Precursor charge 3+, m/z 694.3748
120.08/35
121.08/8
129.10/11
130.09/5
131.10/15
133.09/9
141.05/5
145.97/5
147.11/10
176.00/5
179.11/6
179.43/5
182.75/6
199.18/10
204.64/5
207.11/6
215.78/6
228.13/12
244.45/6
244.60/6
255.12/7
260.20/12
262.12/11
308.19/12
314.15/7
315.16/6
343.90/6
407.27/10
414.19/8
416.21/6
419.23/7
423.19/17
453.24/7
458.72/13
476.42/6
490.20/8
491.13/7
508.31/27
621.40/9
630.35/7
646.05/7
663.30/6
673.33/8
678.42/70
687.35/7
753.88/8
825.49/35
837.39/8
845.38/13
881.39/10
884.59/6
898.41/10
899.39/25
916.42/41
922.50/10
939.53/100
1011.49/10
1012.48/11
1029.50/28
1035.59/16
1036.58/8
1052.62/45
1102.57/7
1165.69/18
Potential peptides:
- GDGLM[Oxidation]LNQALINFGLTFLK (99%)
Modifications: oxidation on M5
Mass error: -0.1 ppm
Bond coverage: 12 of 18
Peak assignments: 120.08 is immonium F, 129.10 is y1-H2O, 130.09 is y1-NH3, 147.11 is y1, 228.13 is int(LN), 260.20 is y2, 262.12 is int(NF), 314.15 is int(NQA), 407.27 is y3, 419.23 is int(FGLT), 490.20 is b5, 508.31 is y4, 621.40 is y5, 678.42 is y6, 825.49 is y7, 845.38 is b8, 898.41 is b9-H2O, 899.39 is b9-NH3, 916.42 is b9, 922.50 is y8-NH3, 939.53 is y8, 1011.49 is b10-H2O, 1012.48 is b10-NH3, 1029.50 is b10, 1035.59 is y9-NH3, 1036.58 is y9-NH3 13C, 1052.62 is y9, 1165.69 is y10

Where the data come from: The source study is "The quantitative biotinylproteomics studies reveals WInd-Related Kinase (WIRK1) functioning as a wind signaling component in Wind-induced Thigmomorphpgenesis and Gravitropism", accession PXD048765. The sample originates from Arabidopsis thaliana. Conditions of this sample: material: aerial parts; treatment: wind 4 m/s for 5 min; genotype: MKK1-TurboID transgenic. Recorded on Orbitrap Fusion Lumos.